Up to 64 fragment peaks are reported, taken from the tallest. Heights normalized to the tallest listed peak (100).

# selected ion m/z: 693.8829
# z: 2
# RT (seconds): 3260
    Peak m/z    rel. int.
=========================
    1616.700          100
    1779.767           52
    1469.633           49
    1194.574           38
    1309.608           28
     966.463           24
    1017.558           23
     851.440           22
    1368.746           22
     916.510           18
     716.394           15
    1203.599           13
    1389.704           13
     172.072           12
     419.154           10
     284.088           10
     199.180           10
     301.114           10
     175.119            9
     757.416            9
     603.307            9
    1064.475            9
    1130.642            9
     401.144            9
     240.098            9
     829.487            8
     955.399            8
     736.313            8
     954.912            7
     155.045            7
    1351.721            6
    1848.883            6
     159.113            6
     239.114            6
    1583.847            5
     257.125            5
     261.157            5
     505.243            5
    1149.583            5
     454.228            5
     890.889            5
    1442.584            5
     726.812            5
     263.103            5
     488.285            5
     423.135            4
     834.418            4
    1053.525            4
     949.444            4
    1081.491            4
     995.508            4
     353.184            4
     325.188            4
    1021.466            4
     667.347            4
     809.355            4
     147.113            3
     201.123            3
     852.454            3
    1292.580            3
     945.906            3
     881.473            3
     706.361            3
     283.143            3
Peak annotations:
147.113: y1 +K
261.157: y2 +N
488.285: y4 +NL
603.307: y5 +D
716.394: y6 +I
916.510: y8 +SI
1017.558: y9 +T
1130.642: y10 +I
257.125: b2 +QQ
239.114: b2-H2O
240.098: b2-NH3
353.184: b3-NH3
454.228: b4-NH3
881.473: b8-H2O
995.508: b9-H2O
Leading candidate: QQITSIIDNLNK
Certainty: secure
Modified residues: none
Formula: C59H103N17O21
Mass error: -0.1 ppm
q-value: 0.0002
Order not shown by the fragments: S5-I6, N9-L10
Likely interfering peptide: GNEYFC[+57.0215]DIDDEYIRDR, charge 3, m/z 693.96; its peaks: b2 172.072, y1 175.119, b3 301.114, y6 851.440, y7 966.463, y8 1081.491, y9 1194.574, y10 1309.608, y11 1469.633, y12 1616.700, y13 1779.767

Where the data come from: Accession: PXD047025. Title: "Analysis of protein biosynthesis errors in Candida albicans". The biological source of the sample is Candida albicans. The study develops mass spectrometry and bioinformatics pipelines to detect low-level amino acid misincorporation across the Candida albicans proteome. It compares a wild-type strain with an engineered strain that misincorporates leucine at high levels at CUG codons. Each lysate was split into 8 gel fractions, and the fractions were reinjected using exclusion lists. Digestion enzyme: trypsin. Instrument for these spectra: Q Exactive.